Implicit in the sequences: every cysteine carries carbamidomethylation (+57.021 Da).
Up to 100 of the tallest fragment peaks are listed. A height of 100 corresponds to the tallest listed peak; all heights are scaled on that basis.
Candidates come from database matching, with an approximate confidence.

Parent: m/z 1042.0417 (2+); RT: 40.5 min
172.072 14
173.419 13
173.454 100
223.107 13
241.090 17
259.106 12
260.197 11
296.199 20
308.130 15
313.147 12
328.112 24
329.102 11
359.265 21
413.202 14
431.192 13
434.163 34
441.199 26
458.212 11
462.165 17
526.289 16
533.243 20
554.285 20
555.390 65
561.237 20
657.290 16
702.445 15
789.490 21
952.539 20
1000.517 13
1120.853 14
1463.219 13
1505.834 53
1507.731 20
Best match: GNSYGVPDDLLYSFPVVIK - 0.99
PTMs: none; Chemical formula: C98H147N21O29; Precursor error: +0.7 ppm; Observed mass: 2082.069 Da
Peak annotations: {"y5": 555.390, "y13": 1505.834, "internal PDDL": 441.199, "internal PDD": 328.112, "y7": 789.490, "y3": 359.265, "internal PDDLL": 554.285, "b6-17": 561.237, "internal PVV": 296.199, "y8": 952.539, "b5-17": 462.165, "b3-18": 241.090, "b7-18": 657.290, "y6": 702.445, "b2": 172.072, "b3": 259.106, "y2": 260.197}

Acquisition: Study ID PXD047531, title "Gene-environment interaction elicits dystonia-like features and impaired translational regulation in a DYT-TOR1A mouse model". The sample was obtained from Mus musculus. Recorded for this sample: material: cerebral cortex; treatment: naive (no nerve injury); fraction: 5. The protease used was trypsin. The instrument in this experiment was Orbitrap Fusion; ions were fragmented by HCD.